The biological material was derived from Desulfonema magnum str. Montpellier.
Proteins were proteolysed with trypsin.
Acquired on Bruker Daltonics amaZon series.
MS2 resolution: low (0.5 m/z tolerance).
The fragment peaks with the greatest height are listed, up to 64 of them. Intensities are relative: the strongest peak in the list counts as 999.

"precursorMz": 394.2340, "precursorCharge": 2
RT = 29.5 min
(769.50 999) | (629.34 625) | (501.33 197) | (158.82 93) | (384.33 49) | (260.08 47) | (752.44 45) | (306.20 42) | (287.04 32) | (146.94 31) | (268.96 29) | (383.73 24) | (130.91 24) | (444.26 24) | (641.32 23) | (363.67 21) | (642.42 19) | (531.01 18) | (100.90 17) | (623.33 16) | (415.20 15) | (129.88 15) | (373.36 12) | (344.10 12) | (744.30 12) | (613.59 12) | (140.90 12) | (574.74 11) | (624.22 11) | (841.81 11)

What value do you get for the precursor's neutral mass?
Applying (m/z − 1.00728) × 2 yields 786.453 Da.

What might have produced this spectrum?
GTQGAILK
Probability: 0.99

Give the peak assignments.
130.91 [a2] | 146.94 [y1] | 158.82 [b2] | 260.08 [y2] | 268.96 [b3-H2O] | 287.04 [b3] | 344.10 [b4] | 444.26 [y4] | 501.33 [y5] | 623.33 [b7-H2O] | 629.34 [y6] | 641.32 [b7]